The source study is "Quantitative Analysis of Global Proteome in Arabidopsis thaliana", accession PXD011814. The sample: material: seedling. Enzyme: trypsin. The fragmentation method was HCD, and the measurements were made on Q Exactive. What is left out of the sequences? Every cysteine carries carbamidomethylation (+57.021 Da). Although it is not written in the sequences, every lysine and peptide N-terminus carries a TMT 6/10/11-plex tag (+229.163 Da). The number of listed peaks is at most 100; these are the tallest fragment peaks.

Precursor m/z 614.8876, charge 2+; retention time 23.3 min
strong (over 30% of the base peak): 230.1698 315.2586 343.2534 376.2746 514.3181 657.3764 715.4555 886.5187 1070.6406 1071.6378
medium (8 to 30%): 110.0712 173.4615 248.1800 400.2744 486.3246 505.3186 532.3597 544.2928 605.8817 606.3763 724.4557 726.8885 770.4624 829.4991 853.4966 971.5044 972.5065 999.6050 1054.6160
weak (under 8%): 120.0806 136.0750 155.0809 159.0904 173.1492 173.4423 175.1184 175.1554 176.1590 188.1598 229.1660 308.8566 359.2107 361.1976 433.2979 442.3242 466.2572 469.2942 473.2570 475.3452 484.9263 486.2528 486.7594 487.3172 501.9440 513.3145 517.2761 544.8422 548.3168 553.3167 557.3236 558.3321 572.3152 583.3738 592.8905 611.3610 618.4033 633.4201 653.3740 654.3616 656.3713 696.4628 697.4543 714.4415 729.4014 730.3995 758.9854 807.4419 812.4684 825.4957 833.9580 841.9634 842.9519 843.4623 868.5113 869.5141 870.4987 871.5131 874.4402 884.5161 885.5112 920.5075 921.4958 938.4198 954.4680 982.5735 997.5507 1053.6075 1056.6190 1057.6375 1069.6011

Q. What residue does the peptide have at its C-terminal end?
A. K, that is, lysine.

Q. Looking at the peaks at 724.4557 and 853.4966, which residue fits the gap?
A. Peak-to-peak difference 129.0409; matches glutamate (E), residue mass 129.0426.

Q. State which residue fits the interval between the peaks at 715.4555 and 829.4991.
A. Between the peaks lies a gap of 114.0436, matching asparagine (N), for which the residue mass is 114.0429.

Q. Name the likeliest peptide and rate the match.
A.
#1 IGNPLEK (prob. 0.98)

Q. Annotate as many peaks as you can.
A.
- 230.1698: cleaved tag
- 886.5187: y6
- 715.4555: y4
- 376.2746: y1
- 514.3181: b3
- 343.2534: b1
- 315.2586: a1
- 853.4966: b6
- 606.3763: p-NH3++
- 505.3186: y2
- 400.2744: b2
- 486.3246: a3
- 605.8817: p-H2O++
- 724.4557: b5
- 829.4991: y5
- 618.4033: y3
- 696.4628: a5
- 812.4684: y5-NH3
- 868.5113: y6-H2O

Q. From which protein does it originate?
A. Aldehyde dehydrogenase family 7 member B4 (ALDH7B4, Q9SYG7), residues 329 to 335.

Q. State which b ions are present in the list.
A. b1, b2, b3, b5 and b6.

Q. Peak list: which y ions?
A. y1, y2, y3, y4, y5 and y6.